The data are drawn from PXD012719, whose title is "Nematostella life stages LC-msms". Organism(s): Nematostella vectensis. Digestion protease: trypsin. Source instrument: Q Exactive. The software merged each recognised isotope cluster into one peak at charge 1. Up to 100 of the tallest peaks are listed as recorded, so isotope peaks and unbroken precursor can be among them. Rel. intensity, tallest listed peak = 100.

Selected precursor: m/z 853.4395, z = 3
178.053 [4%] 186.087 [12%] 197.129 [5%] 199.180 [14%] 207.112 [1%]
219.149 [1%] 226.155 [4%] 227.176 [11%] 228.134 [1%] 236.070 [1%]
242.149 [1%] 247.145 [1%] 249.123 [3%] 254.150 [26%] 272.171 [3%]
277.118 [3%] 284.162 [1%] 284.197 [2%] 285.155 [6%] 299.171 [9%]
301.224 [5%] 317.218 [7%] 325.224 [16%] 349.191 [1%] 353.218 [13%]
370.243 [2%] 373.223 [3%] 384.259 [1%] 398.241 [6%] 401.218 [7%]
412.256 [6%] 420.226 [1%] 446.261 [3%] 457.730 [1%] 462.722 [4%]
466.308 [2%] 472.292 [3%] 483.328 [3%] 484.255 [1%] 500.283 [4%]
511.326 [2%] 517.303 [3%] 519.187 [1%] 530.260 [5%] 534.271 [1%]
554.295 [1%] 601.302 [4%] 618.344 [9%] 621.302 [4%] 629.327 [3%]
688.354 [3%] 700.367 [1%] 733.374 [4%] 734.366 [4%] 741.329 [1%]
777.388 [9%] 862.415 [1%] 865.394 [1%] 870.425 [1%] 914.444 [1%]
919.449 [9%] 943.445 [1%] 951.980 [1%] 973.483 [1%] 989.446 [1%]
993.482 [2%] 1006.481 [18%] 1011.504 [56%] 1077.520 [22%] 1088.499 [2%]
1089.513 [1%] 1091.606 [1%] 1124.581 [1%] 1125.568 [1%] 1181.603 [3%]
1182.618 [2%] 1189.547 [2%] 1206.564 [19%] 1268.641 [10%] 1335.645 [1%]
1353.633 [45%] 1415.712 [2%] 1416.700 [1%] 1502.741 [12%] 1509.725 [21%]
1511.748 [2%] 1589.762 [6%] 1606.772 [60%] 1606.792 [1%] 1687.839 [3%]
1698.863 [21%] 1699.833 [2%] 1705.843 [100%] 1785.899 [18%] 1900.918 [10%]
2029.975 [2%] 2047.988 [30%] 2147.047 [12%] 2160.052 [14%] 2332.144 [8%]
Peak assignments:
- 349.191: y3
- 420.226: y4
- 534.271: y5
- 621.302: y6
- 777.388: y8
- 914.444: y9
- 457.730: y9²⁺
- 1011.504: y10
- 1124.581: y11
- 1181.603: y12
- 1268.641: y13
- 1415.712: y14
- 1502.741: y15
- 1698.863: y17
- 1785.899: y18
- 1900.918: y19
- 2047.988: y20
- 2147.047: y21
- 2332.144: y23
- 227.176: b2
- 284.197: b3
- 412.256: b4
- 511.326: b5
- 993.482: y10-H2O
- 2029.975: y20-H2O
- 199.180: a2
- 384.259: a4
- 483.328: a5
- 284.162: int(SPV)
- 285.155: int(GQV)
- 299.171: int(LGQ)
- 398.241: int(LGQV)
Leading candidate: ILGQVFDSPVSFSGIPHGVSNAAMK
ID confidence: 99%
Molecular formula: C115H180N30O34S | Monoisotopic mass: 2557.2999 Da | Precursor error: -1.3 ppm | Intensity explained: 34% | Bonds covered: 19 of 24 | Source protein: Uncharacterized protein (NEMVEDRAFT_v1g158478, A7RGU8) | Protein positions: 38-62 | Species: Nematostella vectensis | Order taken from the database: P9-V10, G18-V19, A23-K25